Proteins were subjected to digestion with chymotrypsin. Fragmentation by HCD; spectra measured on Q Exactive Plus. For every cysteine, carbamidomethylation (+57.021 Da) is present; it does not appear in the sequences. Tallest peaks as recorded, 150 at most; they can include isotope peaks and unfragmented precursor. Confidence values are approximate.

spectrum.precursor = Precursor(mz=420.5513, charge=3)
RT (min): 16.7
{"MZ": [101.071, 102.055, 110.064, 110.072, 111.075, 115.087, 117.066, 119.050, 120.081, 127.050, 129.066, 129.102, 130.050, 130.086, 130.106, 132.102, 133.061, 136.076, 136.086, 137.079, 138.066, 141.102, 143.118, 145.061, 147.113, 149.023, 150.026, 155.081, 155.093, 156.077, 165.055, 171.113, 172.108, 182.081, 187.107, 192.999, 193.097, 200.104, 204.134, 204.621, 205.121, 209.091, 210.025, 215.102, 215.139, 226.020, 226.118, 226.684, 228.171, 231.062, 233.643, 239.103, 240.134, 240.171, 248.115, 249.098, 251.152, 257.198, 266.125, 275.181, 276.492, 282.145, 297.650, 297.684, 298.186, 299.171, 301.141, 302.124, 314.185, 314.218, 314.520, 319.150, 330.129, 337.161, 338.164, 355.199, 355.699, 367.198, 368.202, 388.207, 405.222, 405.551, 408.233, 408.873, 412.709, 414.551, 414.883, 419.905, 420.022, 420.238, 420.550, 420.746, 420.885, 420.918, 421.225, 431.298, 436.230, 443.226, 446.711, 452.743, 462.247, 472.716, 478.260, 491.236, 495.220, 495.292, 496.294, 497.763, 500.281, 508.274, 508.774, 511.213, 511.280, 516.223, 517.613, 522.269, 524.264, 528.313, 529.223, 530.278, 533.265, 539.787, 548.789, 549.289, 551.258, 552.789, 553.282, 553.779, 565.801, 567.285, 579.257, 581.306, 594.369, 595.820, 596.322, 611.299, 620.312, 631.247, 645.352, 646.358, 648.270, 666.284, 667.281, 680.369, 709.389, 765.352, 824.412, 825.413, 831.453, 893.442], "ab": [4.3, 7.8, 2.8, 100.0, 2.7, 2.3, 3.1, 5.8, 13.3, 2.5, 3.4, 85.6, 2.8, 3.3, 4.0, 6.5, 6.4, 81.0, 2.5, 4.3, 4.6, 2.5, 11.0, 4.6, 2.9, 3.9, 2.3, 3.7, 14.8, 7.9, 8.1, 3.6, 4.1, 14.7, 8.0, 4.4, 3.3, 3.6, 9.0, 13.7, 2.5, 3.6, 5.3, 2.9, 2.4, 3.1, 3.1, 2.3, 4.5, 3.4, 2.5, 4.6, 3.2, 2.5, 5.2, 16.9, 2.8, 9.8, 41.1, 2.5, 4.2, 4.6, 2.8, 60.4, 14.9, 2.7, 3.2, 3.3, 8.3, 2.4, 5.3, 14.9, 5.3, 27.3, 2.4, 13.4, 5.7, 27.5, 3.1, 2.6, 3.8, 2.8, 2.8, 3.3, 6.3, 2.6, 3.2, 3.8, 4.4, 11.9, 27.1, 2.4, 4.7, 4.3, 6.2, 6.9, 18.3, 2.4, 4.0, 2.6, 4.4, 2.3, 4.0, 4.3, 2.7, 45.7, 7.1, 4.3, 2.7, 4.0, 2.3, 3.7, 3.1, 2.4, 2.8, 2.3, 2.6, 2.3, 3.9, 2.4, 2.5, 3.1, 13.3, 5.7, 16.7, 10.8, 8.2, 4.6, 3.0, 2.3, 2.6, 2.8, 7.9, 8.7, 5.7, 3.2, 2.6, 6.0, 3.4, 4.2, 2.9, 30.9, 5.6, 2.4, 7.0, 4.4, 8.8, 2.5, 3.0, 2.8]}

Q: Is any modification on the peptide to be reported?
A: No, none.

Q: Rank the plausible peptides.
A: HQAVDDVKKGY (confidence 99%)

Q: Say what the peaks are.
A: [(101.071, "imm Q"), (110.072, "imm H"), (111.075, "imm H+i"), (136.076, "imm Y"), (137.079, "imm Y+i"), (143.118, "internal AV-CO"), (171.113, "internal AV"), (172.108, "internal QA-CO"), (182.081, "y1"), (187.107, "internal VD-CO"), (200.104, "internal QA"), (215.102, "internal VD"), (228.171, "internal VK"), (231.062, "internal DD"), (239.103, "y2"), (248.115, "b2-H2O"), (249.098, "b2-NH3"), (257.198, "internal KK"), (266.125, "b2"), (297.684, "y5²⁺"), (298.186, "y5²⁺+i"), (299.171, "internal QAV"), (314.218, "internal KKG"), (319.150, "b3-H2O"), (330.129, "internal VDD"), (337.161, "b3"), (338.164, "b3+i"), (355.199, "y6²⁺"), (355.699, "y6²⁺+i"), (367.198, "y3"), (368.202, "y3+i"), (408.233, "a4"), (412.709, "y7²⁺"), (414.551, "prec-H2O³⁺"), (414.883, "prec-H2O³⁺+i"), (420.550, "prec³⁺"), (420.885, "prec³⁺+i"), (436.230, "b4"), (462.247, "y8²⁺"), (495.292, "y4"), (496.294, "y4+i"), (497.763, "y9²⁺"), (511.280, "b9²⁺"), (539.787, "b10²⁺"), (551.258, "b5"), (552.789, "y10-H2O²⁺"), (553.282, "y10-NH3²⁺"), (553.779, "y10-NH3²⁺+i"), (648.270, "b6-H2O"), (666.284, "b6"), (667.281, "b6+i"), (709.389, "y6"), (765.352, "b7"), (824.412, "y7"), (825.413, "y7+i"), (893.442, "b8")]